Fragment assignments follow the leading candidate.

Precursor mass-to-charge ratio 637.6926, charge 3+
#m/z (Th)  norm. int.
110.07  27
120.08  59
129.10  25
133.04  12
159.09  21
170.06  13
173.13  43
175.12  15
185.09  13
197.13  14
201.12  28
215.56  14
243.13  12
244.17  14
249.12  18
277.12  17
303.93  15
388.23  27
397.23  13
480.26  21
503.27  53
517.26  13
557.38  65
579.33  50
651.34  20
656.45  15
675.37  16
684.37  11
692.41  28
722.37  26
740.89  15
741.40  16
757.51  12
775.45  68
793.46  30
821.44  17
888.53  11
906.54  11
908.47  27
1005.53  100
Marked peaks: 651.34 y5 | 722.37 y6 | 821.44 y7 | 908.47 y8 | 1005.53 y9 | 503.27 y9^2 | 480.26 b4 | 579.33 b5 | 692.41 b6 | 793.46 b7 | 397.23 b7^2 | 906.54 b8 | 129.10 y1-H2O | 775.45 b7-H2O | 388.23 b7-H2O^2 | 888.53 b8-H2O | 185.09 internal-PS | 243.13 internal-LE | 110.07 imm H | 120.08 imm F
Match: HQTLVLTLPSVAFLEDK (prob. 99%)
Modified residues: none | Formula: C88H143N21O26 | Theoretical neutral mass: 1910.0513 Da | Mass error: +2.4 ppm | Share of listed intensity explained: 62% | Backbone bonds with an ion: 9 of 16 | Source protein: Large ribosomal subunit protein uL4m (Mrpl4, Q9DCU6) | Position in protein: 256-272 | Protein's organism: Mus musculus | Residues whose order the peaks leave open: H1-L4, F13-K17

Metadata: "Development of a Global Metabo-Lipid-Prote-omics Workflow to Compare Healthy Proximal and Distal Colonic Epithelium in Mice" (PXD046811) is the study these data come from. The sample material stems from Mus musculus. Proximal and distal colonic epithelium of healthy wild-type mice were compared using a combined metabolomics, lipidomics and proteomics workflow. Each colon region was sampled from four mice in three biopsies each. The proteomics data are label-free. Conditions of this sample: genotype: wild type; health: healthy. The proteins underwent trypsin digestion. The instrument was Q Exactive HF-X, and the fragmentation method was HCD.